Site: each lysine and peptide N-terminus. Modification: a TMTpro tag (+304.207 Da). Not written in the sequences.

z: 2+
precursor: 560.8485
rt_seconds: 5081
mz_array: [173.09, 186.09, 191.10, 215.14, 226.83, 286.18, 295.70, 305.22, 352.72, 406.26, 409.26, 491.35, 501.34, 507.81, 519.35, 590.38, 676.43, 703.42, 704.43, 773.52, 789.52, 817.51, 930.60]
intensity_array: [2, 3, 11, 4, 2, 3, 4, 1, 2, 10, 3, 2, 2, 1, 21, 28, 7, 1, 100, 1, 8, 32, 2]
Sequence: TIANLLTA
Posterior probability: 99%
Mods: only the fixed ones
Molecular formula: C44[13C]7H90N10[15N]2O15
Calculated mass: 1119.6824 Da
Precursor mass error: +0.0 ppm
Matched intensity: 94%
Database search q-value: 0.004
Fragment annotation: y2 at 191.10, b1 at 406.26, b2 at 519.35, b3 at 590.38, b4 at 704.43, b5 at 817.51, b6 at 930.60, y2-H2O at 173.09, y3-H2O at 286.18, b2-H2O at 501.34, a2 at 491.35, a4 at 676.43, a5 at 789.52, int AN at 186.09, int LT at 215.14, whole tag at 305.22

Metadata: Protease: trypsin. Measurements were performed with Orbitrap Fusion Lumos as the instrument.